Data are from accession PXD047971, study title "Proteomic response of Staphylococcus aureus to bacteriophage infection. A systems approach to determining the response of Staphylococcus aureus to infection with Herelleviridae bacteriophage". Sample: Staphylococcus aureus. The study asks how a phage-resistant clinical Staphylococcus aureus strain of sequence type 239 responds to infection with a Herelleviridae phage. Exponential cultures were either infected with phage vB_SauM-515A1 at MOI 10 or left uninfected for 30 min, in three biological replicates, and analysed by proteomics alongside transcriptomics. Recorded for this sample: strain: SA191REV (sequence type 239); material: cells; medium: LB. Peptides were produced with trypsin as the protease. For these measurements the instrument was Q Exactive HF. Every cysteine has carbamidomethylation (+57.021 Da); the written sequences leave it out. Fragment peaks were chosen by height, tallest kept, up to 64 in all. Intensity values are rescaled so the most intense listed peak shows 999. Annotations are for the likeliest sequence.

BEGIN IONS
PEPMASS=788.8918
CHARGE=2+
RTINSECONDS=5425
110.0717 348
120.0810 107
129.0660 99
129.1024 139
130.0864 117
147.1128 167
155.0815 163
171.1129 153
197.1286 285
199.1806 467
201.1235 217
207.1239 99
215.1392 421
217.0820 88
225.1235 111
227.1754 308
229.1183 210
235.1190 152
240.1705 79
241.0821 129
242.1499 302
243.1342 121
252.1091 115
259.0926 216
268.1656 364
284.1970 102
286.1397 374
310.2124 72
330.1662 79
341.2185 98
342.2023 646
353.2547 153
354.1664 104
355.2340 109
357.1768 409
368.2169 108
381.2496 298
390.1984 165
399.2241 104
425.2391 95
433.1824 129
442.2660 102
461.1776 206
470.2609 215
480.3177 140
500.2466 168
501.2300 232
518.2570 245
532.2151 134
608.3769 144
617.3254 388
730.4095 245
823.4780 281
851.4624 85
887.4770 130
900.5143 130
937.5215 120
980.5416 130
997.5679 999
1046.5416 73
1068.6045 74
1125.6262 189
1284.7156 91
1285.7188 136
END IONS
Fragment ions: y1 +K 147.11, b4 461.18, b5 +A 532.22, y1-H2O 129.10, y1-NH3 130.09, a4 433.18, immonium H 110.07
Peptide: (pyro)-QDPHAWLSLDNGIK (0.60)
Precursor neutral mass: 1575.769 Da